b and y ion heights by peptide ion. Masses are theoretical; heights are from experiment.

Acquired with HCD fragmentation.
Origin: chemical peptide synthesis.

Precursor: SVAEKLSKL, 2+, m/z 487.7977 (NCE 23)
132.102 6 y_1+
187.108 57 b_2+
258.145 12 b_3+
260.197 5 y_2+
347.229 5 y_3+
387.187 7 b_4+
394.747 48 y_7++
422.250 16 b_8++
444.282 8 y_8++
460.313 6 y_4+
515.282 2 b_5+
588.408 10 y_5+
628.366 6 b_6+
715.398 7 b_7+
717.451 16 y_6+
788.488 100 y_7+
843.493 8 b_8+

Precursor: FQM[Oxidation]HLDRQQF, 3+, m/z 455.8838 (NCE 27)
166.086 58 y_1+
276.134 25 b_2+
280.618 9 b_4++
394.673 2 b_6++
403.711 4 y_6++
422.203 2 y_3+
472.241 24 y_7++
536.753 18 b_8++
545.759 84 y_8++
560.229 15 b_4+
578.305 24 y_4+
600.783 100 b_9++
609.788 51 y_9++
693.331 49 y_5+
806.416 29 y_6+
943.474 16 y_7+

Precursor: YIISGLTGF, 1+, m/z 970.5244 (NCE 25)
166.086 3 y_1+
223.108 2 y_2+
277.155 33 b_2+
324.155 33 y_3+
390.239 18 b_3+
437.239 8 y_4+
477.271 13 b_4+
494.261 13 y_5+
534.292 100 b_5+
581.293 49 y_6+
647.376 61 b_6+
694.377 37 y_7+
748.424 45 b_7+
805.445 15 b_8+

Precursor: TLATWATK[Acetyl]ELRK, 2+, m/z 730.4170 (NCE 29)
147.113 7 y_1+
215.139 67 b_2+
286.176 31 b_3+
303.214 13 y_2+
387.224 19 b_4+
408.751 1 y_6++
416.298 11 y_3+
444.269 5 y_7++
458.250 1 b_8++
537.309 32 y_8++
545.341 16 y_4+
573.303 5 b_5+
579.314 1 b_10++
587.833 65 y_9++
623.351 99 y_10++
644.340 4 b_6+
679.893 19 y_11++
715.446 20 y_5+
816.494 60 y_6+
887.531 100 y_7+
1044.536 2 b_9+
1073.610 75 y_8+
1157.620 3 b_10+
1174.658 47 y_9+
1245.695 59 y_10+
1313.721 6 b_11+

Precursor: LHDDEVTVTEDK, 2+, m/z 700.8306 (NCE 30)
147.113 7 y_1+
251.150 64 b_2+
262.140 19 y_2+
366.177 12 b_3+
391.182 5 y_3+
481.204 5 b_4+
492.230 21 y_4+
591.298 5 y_5+
610.247 6 b_5+
644.289 100 y_11++
692.346 22 y_6+
709.315 9 b_6+
791.415 5 y_7+
810.363 3 b_7+
909.431 7 b_8+
920.457 5 y_8+
1035.484 14 y_9+
1150.511 61 y_10+
1254.548 3 b_11+

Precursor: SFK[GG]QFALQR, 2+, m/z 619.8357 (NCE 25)
175.119 15 y_1+
235.108 6 b_2+
303.178 19 y_2+
416.262 19 y_3+
477.246 47 b_3+
487.299 28 y_4+
502.785 100 y_7++
576.320 12 y_8++
605.304 12 b_4+
634.367 49 y_5+
752.373 13 b_5+
762.426 73 y_6+
823.410 10 b_6+
936.494 13 b_7+
1004.564 22 y_7+
1064.552 7 b_8+

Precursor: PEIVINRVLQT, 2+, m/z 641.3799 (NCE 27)
120.066 4 y_1+
227.103 100 b_2+
248.124 17 y_2+
340.187 60 b_3+
361.208 5 y_3+
411.745 7 b_7++
439.255 32 b_4+
460.277 1 y_4+
461.279 14 b_8++
517.821 11 b_9++
528.332 1 y_9++
552.339 6 b_5+
581.851 36 b_10++
616.378 6 y_5+
730.421 30 y_6+
822.483 6 b_7+
843.505 51 y_7+
921.552 13 b_8+
942.573 49 y_8+
1034.636 27 b_9+
1055.657 47 y_9+
1162.694 2 b_10+
1184.700 14 y_10+

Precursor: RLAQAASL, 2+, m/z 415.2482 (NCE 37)
132.102 71 y_1+
219.134 58 y_2+
235.148 13 b_4++
270.192 7 b_2+
270.666 1 b_5++
341.230 26 b_3+
469.288 87 b_4+
540.325 100 b_5+
611.362 40 b_6+
698.394 14 b_7+